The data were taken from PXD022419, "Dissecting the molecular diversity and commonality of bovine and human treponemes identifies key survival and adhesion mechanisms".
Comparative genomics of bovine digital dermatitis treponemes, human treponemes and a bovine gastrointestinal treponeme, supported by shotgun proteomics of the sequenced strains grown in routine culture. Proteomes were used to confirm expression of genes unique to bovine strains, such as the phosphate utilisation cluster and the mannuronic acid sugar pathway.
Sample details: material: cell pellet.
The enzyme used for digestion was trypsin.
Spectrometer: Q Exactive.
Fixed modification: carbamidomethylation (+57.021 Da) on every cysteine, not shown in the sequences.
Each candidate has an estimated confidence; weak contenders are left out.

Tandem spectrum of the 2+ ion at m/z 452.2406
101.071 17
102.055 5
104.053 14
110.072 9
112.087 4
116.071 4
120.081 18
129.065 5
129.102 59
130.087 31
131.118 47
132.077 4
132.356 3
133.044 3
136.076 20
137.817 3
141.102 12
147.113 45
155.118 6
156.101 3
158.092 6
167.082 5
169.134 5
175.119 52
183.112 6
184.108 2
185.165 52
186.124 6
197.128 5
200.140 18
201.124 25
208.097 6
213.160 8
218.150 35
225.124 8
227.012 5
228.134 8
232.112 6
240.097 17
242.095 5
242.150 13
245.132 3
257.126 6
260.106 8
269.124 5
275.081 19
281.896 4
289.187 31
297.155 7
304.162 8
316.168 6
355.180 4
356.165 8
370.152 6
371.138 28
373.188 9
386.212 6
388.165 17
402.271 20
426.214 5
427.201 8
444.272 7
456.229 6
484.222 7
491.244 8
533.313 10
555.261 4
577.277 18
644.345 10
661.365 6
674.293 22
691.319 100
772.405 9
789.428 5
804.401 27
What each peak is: 175.119 [y1], 304.162 [y2], 577.277 [y4], 691.319 [y5], 804.401 [y6], 213.160 [b2], 158.092 [y1-NH3], 674.293 [y5-NH3], 185.165 [a2], 388.165 [int(LNC)], 102.055 [E immonium], 112.087 [R-NH3 immonium], 133.044 [C(cam) immonium]
Peptide: VLNCIER
Posterior probability: 0.98
Lower-ranked matches: none close
Molecular formula: C37H66N12O12S
Calculated mass: 902.4644 Da
Precursor error: +2.5 ppm
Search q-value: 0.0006
Measured neutral mass: 902.467 Da
Order taken from the database: C4-I5
Probable second peptide in the scan: IQQMLAAK (2+, m/z 451.76): 147.113 [y1], 218.150 [y2], 242.150 [b2], 289.187 [y3], 402.271 [y4], 533.313 [y5], 789.428 [y7]